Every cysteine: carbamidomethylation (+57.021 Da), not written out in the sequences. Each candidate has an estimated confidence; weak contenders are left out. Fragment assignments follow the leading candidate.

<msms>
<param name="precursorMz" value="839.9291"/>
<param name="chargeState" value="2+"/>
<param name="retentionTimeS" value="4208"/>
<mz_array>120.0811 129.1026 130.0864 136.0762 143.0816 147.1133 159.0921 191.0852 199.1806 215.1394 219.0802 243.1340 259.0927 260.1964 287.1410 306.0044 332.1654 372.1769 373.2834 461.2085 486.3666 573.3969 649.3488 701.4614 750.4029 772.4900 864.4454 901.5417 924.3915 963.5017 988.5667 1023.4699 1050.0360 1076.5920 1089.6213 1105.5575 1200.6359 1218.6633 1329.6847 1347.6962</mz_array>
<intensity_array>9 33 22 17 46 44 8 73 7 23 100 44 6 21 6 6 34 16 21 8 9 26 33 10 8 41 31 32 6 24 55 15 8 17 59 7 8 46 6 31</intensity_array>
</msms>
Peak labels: y1 = 147.1133, y2 = 260.1964, y3 = 373.2834, y4 = 486.3666, y5 = 573.3969, y6 = 701.4614, y7 = 772.4900, y8 = 901.5417, y9 = 988.5667, y10 = 1089.6213, y11 = 1218.6633, y12 = 1347.6962, b2 = 219.0802, b3 = 332.1654, b4 = 461.2085, y1-H2O = 129.1026, y1-NH3 = 130.0864, y11-H2O = 1200.6359, y12-H2O = 1329.6847, a2 = 191.0852, int. LE-CO = 215.1394, int. LE = 243.1340, int. EE = 259.0927, int. LEE = 372.1769
Peptide call: SMLEETSEAQSIIIK
Estimated confidence: confident
Mods: none; Monoisotopic mass: 1677.8495 Da; Explained intensity: 76%; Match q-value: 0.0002; Source protein: Endonuclease MutS2 (mutS2, Q189Q3); Species: Clostridioides difficile; Neutral mass: 1677.844 Da; Stretches of unproven order: S1-M2

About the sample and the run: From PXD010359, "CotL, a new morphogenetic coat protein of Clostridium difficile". Material from Clostridioides difficile 630 was analysed. Sample conditions: strain: 630; material: spores; extract: total spore proteins, urea 8 M. The digestion used trypsin. Acquisition details: instrument Q Exactive HF, fragmentation HCD.